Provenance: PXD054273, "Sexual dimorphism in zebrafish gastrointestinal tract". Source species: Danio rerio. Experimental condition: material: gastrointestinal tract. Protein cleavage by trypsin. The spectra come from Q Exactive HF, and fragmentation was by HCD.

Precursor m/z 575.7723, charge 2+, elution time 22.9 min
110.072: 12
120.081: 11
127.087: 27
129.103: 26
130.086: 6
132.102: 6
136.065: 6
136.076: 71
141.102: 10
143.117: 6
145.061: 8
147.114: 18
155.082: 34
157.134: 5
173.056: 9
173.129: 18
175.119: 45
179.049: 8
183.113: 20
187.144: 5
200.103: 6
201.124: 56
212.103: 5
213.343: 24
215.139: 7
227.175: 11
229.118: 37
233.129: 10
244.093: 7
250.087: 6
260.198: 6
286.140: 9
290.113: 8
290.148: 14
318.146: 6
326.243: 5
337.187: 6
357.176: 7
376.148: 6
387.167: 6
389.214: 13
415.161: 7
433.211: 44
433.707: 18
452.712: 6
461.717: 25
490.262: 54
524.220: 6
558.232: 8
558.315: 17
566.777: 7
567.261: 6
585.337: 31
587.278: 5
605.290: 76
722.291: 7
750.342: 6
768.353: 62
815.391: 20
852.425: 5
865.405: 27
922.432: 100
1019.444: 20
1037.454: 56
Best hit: LN[+0.9840]GPYDTVDR
Certainty: firm
Cleavages seen: 9 of 9
Protein: Sucrase-isomaltase, intestinal (si, A0AC58HWA7)
Position in protein: 424-433
Protein's organism: Danio rerio
Order taken from the database: none
Fragment matches: 175.119 = y1 +R | 290.148 = y2 +D | 389.214 = y3 +V | 490.262 = y4 +T | 605.290 = y5 +D | 768.353 = y6 +Y | 865.405 = y7 +P | 433.211 = y7²⁺ | 922.432 = y8 +G | 461.717 = y8²⁺ | 1037.454 = y9 +N[+0.9840] | 229.118 = b2 +LN[+0.9840] | 286.140 = b3 +G | 587.278 = y5-H2O | 750.342 = y6-H2O | 452.712 = y8-H2O²⁺ | 1019.444 = y9-H2O | 201.124 = a2 | 567.261 = precursor-NH3²⁺ | 127.087 = internal GP-CO | 145.061 = internal N[+0.9840]G-CO | 155.082 = internal GP | 173.056 = internal N[+0.9840]G | 318.146 = internal GPY | 376.148 = internal PYD | 136.076 = imm Y